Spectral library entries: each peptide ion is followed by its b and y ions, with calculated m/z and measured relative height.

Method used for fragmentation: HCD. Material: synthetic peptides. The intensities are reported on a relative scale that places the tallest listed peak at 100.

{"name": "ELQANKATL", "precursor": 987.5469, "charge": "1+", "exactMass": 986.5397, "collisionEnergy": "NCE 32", "MZ": [371.193, 432.282, 442.230, 546.325, 556.273, 617.362, 684.367, 745.420, 755.405, 856.452], "rel": [36, 33, 35, 25, 18, 17, 15, 7, 100, 21], "assignment": ["b3", "y4", "b4", "y5", "b5", "y6", "b6", "y7", "b7", "b8"]}

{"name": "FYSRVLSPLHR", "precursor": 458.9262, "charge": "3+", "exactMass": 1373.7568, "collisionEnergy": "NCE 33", "MZ": [156.593, 175.119, 261.661, 277.640, 305.177, 311.139, 312.178, 327.174, 425.262, 427.232, 489.304, 522.315, 532.300, 532.820, 554.272, 609.347, 614.352, 653.341, 722.431, 766.425, 821.499, 853.457], "rel": [1, 38, 19, 3, 5, 4, 17, 2, 16, 2, 2, 43, 14, 92, 9, 22, 100, 10, 6, 6, 4, 10], "assignment": ["y2^2+", "y1", "y4^2+", "b4^2+", "y5^2+", "b2", "y2", "b5^2+", "y3", "b7^2+", "y8^2+", "y4", "b9^2+", "y9^2+", "b4", "y5", "y10^2+", "b5", "y6", "b6", "y7", "b7"]}

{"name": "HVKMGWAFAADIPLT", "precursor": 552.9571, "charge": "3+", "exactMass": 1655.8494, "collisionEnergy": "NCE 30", "MZ": [120.066, 233.150, 237.135, 330.202, 405.708, 479.242, 514.760, 550.279, 607.792, 664.334, 712.861, 739.371, 810.408, 957.476, 1214.578], "rel": [11, 3, 6, 16, 3, 6, 7, 6, 100, 14, 2, 2, 3, 1, 6], "assignment": ["y1", "y2", "b2", "y3", "b7^2+", "b8^2+", "b9^2+", "b10^2+", "b11^2+", "b12^2+", "b13^2+", "b6", "b7", "b8", "b11"]}

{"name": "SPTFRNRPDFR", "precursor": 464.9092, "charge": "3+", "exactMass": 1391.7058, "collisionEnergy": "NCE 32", "MZ": [175.119, 185.092, 267.637, 322.187, 345.688, 402.709, 430.230, 437.214, 534.267, 536.270, 554.294, 589.309, 604.818, 609.804, 653.344, 703.352], "rel": [33, 22, 5, 85, 2, 11, 100, 5, 39, 77, 5, 6, 9, 4, 5, 4], "assignment": ["y1", "b2", "y4^2+", "y2", "y5^2+", "y6^2+", "b7^2+", "y3", "y4", "b9^2+", "y8^2+", "b5", "y9^2+", "b10^2+", "y10^2+", "b6"]}

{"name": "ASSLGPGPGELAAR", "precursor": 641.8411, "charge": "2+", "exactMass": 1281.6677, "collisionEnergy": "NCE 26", "MZ": [159.076, 175.119, 246.108, 246.156, 317.193, 357.201, 359.193, 385.711, 416.214, 430.277, 434.238, 462.749, 519.291, 559.320, 562.807, 570.288, 606.323, 616.341, 713.394, 770.416, 867.468, 924.490, 1037.574, 1124.606], "rel": [3, 3, 12, 5, 6, 5, 7, 3, 18, 7, 92, 75, 22, 2, 15, 3, 3, 2, 23, 11, 100, 84, 4, 2], "assignment": ["b2", "y1", "b3", "y2", "y3", "y7^2+", "b4", "y8^2+", "b5", "y4", "y9^2+", "y10^2+", "y11^2+", "y5", "y12^2+", "b7", "y13^2+", "y6", "y7", "y8", "y9", "y10", "y11", "y12"]}

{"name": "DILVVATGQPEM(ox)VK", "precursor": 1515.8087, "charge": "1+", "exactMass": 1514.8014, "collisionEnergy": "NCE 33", "MZ": [229.118, 342.202, 393.217, 441.271, 540.339, 611.376, 619.312, 712.424, 804.392, 905.440, 976.477], "rel": [20, 72, 14, 77, 33, 16, 100, 12, 12, 9, 11], "assignment": ["b2", "b3", "y3", "b4", "b5", "b6", "y5", "b7", "y7", "y8", "y9"]}